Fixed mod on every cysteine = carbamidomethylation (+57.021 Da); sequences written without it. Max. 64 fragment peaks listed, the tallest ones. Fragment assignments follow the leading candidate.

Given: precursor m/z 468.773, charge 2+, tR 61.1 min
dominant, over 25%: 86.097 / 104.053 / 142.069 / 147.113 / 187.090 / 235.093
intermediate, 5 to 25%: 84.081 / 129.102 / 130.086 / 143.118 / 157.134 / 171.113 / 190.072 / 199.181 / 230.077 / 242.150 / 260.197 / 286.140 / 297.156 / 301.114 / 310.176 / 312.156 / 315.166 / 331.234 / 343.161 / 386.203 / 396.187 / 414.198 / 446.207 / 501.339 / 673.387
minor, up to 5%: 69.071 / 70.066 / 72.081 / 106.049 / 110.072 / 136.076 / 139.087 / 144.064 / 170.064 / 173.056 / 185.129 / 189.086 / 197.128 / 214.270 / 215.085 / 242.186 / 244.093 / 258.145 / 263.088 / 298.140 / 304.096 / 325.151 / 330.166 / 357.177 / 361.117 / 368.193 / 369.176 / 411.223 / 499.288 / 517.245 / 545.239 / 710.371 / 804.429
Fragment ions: [(147.113, "y1+ +K"), (310.176, "y2+ +Y"), (710.371, "y6+"), (129.102, "y1-H2O+"), (130.086, "y1-NH3+"), (199.181, "a2+"), (312.156, "internal IES-H2O"), (330.166, "internal IES"), (84.081, "immonium K-NH3"), (86.097, "immonium L/I"), (136.076, "immonium Y")]
Candidates:
1. LIESLAYK, probable
Modifications: none; Theoretical neutral mass: 935.5328 Da; Matched intensity: 26%; Neutral mass: 935.531 Da; Residues the ladder does not order: E3-A6

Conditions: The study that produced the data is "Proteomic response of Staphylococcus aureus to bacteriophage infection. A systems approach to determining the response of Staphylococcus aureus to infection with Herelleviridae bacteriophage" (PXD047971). Species sampled: Staphylococcus aureus. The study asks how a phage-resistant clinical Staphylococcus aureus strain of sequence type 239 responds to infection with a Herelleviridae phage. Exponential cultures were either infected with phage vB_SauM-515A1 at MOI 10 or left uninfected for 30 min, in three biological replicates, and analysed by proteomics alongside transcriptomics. Cells were lysed with lysostaphin and deoxycholate, reduced with TCEP, alkylated with chloroacetamide, precipitated with chloroform-methanol, digested with trypsin and desalted on C18. Analysis was by nanoLC reversed-phase C18 on a Q Exactive HF-X with nano-ESI. Sample conditions: strain: SA191REV (sequence type 239); material: cells; medium: LB. Proteolytic enzyme: trypsin.